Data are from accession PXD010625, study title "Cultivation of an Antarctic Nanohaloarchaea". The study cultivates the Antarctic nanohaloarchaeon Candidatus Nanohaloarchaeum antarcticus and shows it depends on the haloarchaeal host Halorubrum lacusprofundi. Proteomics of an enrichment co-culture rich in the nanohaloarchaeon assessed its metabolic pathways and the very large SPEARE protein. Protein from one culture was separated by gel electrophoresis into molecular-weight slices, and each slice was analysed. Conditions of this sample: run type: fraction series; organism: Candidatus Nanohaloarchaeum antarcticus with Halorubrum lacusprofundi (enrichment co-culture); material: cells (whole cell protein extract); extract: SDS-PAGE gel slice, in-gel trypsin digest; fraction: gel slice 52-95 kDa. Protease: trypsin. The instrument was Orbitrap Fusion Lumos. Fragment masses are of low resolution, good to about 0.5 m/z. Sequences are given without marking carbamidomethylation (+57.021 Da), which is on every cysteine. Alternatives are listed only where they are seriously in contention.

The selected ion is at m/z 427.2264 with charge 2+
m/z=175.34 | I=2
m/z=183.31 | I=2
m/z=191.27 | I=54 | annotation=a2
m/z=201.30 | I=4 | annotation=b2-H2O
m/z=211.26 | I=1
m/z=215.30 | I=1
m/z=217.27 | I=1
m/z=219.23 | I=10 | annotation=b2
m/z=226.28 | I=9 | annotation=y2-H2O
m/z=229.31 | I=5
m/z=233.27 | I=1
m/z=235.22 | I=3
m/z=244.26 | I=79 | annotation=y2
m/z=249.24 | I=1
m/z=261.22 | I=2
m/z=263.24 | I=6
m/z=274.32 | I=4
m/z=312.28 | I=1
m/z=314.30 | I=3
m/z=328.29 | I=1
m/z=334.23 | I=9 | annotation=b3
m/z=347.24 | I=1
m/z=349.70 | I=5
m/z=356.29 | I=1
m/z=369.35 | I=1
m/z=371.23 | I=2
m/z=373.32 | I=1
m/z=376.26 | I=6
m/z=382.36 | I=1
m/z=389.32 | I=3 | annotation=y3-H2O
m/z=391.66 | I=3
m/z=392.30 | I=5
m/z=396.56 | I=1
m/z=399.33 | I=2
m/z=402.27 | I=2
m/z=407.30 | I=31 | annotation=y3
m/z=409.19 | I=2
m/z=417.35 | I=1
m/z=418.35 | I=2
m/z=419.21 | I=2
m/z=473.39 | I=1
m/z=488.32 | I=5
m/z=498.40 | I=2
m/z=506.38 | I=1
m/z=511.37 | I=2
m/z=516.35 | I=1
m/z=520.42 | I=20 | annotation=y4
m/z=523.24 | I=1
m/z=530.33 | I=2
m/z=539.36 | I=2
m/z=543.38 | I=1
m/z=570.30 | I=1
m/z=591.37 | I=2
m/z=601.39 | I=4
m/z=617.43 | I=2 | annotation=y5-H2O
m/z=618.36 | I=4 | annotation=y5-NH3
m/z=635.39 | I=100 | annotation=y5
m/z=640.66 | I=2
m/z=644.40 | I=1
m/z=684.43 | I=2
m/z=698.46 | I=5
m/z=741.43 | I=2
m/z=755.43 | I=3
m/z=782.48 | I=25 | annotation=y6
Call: AFDIYPK
Match confidence: confident
Elemental formula: C42H60N8O11
Bonds covered: 5 of 6
Observed mass: 852.438 Da